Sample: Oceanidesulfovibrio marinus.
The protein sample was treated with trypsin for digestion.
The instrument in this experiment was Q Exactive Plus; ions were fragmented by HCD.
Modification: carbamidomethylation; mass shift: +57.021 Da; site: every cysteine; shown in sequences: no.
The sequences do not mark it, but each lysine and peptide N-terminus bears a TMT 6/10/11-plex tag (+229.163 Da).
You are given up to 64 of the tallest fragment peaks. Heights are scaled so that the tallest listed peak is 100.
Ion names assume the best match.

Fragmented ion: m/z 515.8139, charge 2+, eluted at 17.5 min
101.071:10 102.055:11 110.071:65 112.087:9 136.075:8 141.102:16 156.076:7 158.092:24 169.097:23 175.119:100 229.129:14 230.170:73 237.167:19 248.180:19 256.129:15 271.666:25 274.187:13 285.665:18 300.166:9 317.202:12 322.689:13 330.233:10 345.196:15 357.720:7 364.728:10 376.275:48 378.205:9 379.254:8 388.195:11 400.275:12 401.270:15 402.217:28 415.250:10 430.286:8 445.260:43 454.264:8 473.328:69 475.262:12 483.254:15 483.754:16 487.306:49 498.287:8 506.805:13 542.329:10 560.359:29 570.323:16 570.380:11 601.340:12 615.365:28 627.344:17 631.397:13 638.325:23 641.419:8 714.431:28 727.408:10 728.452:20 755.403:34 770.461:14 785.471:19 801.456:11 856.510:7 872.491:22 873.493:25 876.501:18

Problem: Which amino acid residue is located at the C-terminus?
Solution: Arginine, R.

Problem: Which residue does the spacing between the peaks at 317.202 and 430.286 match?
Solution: A residue mass of 113.084, that of leucine or isoleucine (L/I), matches the observed gap of 113.084.

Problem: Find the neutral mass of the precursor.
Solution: The value is 1029.613 Da, the product of (m/z − 1.00728) and 2.

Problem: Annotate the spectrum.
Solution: 175.119 = y1 | 601.340 = y7 | 357.720 = y8++ | 317.202 = b1 | 430.286 = b2 | 487.306 = b3 | 615.365 = b5 | 714.431 = b6 | 785.471 = b7 | 856.510 = b8 | 158.092 = y1-NH3 | 229.129 = y2-NH3 | 300.166 = y3-NH3 | 506.805 = precursor-H2O++ | 112.087 = Imm-R-NH3 | 230.170 = tag ion

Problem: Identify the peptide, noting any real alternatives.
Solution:
* SLGGAVAAR [secure, 99%]